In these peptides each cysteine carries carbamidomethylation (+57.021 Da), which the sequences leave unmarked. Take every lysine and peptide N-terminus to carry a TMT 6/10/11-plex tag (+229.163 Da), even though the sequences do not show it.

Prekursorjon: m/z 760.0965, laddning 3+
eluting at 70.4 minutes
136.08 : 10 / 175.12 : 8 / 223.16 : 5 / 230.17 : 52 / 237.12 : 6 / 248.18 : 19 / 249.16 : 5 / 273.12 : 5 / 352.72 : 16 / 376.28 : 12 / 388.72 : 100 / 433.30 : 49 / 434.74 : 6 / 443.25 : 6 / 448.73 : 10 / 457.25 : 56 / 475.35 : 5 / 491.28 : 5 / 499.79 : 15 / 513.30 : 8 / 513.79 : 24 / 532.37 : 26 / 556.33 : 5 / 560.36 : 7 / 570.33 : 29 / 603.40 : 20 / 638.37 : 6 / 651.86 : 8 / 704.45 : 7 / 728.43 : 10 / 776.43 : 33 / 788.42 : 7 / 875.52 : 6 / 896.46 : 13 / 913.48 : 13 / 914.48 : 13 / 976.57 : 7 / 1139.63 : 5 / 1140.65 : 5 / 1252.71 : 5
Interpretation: QRFDHILYTGNTAVGK
Chance of being right: 0.99
Close rivals: n/a
Calculated mass: 2277.2635 Da | Mass error: +1.8 ppm | Stretches of unproven order: Q1-D4, G10-N11
Matched peaks: 376.28 -> y1 | 433.30 -> y2 | 532.37 -> y3 | 603.40 -> y4 | 704.45 -> y5 | 875.52 -> y7 | 976.57 -> y8 | 1139.63 -> y9 | 1252.71 -> y10 | 776.43 -> b4 | 388.72 -> b4²⁺ | 913.48 -> b5 | 457.25 -> b5²⁺ | 513.79 -> b6²⁺ | 570.33 -> b7²⁺ | 651.86 -> b8²⁺ | 896.46 -> b5-NH3 | 448.73 -> b5-NH3²⁺ | 914.48 -> b14-H2O²⁺ | 273.12 -> internal TGN | 491.28 -> internal ILYT | 136.08 -> immonium Y | 230.17 -> intact tag

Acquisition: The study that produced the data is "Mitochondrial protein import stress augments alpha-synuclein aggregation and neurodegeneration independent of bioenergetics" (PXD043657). The sample is from Mus musculus. Conditions of this sample: material: spinal cord, Triton X-100 insoluble fraction; extract: 0.5% Triton X-100 insoluble fraction. Proteins were subjected to digestion with trypsin. Instrument = Orbitrap Fusion Lumos.